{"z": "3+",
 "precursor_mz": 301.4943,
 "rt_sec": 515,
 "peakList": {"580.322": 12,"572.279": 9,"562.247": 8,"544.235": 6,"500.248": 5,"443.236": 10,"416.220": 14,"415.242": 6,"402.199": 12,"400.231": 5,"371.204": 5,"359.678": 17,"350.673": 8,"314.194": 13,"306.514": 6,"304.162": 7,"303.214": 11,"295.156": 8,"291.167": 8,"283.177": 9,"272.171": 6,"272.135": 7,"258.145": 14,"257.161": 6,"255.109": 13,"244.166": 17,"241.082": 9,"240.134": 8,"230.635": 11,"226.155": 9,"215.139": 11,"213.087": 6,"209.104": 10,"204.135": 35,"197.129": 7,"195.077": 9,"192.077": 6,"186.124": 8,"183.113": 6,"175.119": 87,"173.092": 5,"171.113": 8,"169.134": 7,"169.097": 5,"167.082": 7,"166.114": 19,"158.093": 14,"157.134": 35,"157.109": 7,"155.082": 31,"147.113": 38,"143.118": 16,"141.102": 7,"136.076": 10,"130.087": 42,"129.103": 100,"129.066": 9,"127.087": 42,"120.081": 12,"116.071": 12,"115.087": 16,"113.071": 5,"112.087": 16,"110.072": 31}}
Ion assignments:
- y1 +R, 175.119
- y2^2 +R, 166.114
- y3^2 +E, 230.635
- y4^2 +E, 295.156
- y5^2 +E, 359.678
- y6^2 +L, 416.220
- y1-18, 157.109
- y1-17, 158.093
- y2-17, 314.194
- y3-17, 443.236
- y4-17, 572.279
- y5-18^2, 350.673
- a2, 157.134
- int. EEER, 544.235
- immonium R-17, 112.087
Matches:
1. ALEEERR (0.99)
Modifications: none
Formula: C36H63N13O14
Mass error: -0.7 ppm
Backbone bonds with an ion: 6 of 6
Stretches of unproven order: none

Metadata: The sample was sourced from Mus musculus. Sample conditions: strain: C57BL/6J; material: isolated lung alveolar type 2 cells; genotype: wild type (WT/CreERT). The sample was digested using trypsin. Setup: Q Exactive HF, HCD.